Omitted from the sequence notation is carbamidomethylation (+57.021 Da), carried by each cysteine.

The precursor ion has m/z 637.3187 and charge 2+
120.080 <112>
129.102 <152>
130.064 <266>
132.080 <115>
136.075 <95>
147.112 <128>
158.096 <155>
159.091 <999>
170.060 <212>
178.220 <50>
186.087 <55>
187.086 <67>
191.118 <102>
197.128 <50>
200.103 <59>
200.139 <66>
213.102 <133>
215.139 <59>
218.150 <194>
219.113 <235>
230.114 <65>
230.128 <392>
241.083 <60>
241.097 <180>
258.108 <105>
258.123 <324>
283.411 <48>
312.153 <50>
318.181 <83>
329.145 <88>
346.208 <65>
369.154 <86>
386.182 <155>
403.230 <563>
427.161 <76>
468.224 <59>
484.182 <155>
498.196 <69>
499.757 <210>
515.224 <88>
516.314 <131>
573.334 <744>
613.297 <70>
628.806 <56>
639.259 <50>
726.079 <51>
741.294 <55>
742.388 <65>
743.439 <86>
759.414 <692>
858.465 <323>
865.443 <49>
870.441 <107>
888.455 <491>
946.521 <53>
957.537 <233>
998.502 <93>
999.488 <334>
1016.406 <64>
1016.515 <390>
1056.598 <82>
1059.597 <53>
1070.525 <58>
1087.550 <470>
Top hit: WAQEWGIGQAK
Match probability: 0.99
Modified residues: none
Backbone bonds with an ion: 10 of 10
Neutral mass: 1272.623 Da
Annotation: 147.112 y1; 218.150 y2; 346.208 y3; 403.230 y4; 516.314 y5; 573.334 y6; 759.414 y7; 888.455 y8; 1016.515 y9; 1087.550 y10; 258.123 b2; 386.182 b3; 515.224 b4; 129.102 y1-H2O; 200.139 y2-H2O; 742.388 y7-NH3; 870.441 y8-H2O; 998.502 y9-H2O; 999.488 y9-NH3; 499.757 y9-H2O²⁺; 1070.525 y10-NH3; 369.154 b3-NH3; 498.196 b4-NH3; 741.294 b6-NH3; 230.128 a2; 628.806 precursor-NH3²⁺; 186.087 int GQ; 200.103 int AQ; 230.114 int QE-CO; 258.108 int QE; 329.145 int AQE; 159.091 imm. W

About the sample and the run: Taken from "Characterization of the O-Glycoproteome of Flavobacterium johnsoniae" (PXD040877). The biological material was derived from Flavobacterium johnsoniae UW101. Sample conditions: strain: UW101; extract: SDS-PAGE gel bands, trypsin digest. The enzyme used for digestion was trypsin. The measurements were made on Orbitrap Fusion Lumos.